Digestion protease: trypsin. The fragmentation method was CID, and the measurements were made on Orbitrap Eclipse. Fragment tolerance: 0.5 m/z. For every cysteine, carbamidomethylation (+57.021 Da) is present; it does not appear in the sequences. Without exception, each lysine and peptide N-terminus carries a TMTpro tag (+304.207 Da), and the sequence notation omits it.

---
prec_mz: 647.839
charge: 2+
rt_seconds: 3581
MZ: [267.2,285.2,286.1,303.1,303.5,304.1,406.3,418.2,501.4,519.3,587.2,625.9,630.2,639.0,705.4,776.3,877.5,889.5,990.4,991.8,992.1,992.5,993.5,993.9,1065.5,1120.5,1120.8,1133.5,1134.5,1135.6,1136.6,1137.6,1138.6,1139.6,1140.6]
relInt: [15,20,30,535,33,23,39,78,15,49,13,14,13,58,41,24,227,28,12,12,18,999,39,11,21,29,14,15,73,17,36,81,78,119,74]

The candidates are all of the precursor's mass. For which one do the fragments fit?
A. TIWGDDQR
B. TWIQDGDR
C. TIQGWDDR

The peptide is TIWGDDQR (A). Matched b and y ions per candidate: 11 for A, 4 for B and 5 for C.

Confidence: very high, 99%
Peak assignments: y2-NH3 = 286.1; y2 = 303.1; b1 = 406.3; y3 = 418.2; b2-H2O = 501.4; b2 = 519.3; p-H2O²⁺ = 639.0; b3 = 705.4; y6 = 776.3; b5 = 877.5; y7 = 889.5; b6 = 992.5; b6 isotope = 993.5; b7 = 1120.5